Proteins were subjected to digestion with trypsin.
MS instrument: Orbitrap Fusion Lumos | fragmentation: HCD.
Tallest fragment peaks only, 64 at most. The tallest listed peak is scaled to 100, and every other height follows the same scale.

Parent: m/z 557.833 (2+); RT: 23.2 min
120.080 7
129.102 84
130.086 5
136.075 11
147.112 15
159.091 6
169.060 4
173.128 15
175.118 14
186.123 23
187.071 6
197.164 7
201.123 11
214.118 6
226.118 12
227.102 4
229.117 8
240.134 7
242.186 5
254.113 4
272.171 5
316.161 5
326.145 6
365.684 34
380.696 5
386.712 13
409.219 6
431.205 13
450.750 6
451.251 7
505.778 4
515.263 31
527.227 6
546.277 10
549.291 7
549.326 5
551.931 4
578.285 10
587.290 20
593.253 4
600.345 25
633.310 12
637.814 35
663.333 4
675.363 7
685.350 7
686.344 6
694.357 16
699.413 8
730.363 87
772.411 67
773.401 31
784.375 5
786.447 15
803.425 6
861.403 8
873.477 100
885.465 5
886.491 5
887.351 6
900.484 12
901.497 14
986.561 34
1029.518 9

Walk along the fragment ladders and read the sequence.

The 2+ precursor at m/z 557.833 corresponds to a neutral mass of 1113.651 Da.

Stepping through the y ions from the C-terminus, beginning from water plus a proton (19.018):
y1 175.118: +156.100 = R
y2 272.171: +97.053 = P
y? 600.345: +328.174 = an unread stretch
y? 699.413: +99.068 = V
y? 786.447: +87.034 = S
y? 873.477: +87.030 = S
y? 986.561: +113.084 = L/I
From the end of the y ladder to the whole peptide (MH+): 128.10 = K

Reading, N- to C-terminus: KLSSV[gap 328.174]PR (unresolved stretches are given as masses). Read L as L or I.

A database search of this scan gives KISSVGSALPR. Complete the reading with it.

- GSAL: calculated 328.175, observed 328.174
Whole peptide: calculated 1113.651 Da, measured 1113.651.

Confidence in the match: 99%
Peak assignments:
mz,ion
175.118,y1
242.186,b2
272.171,y2
600.345,y6
699.413,y7
786.447,y8
873.477,y9
986.561,y10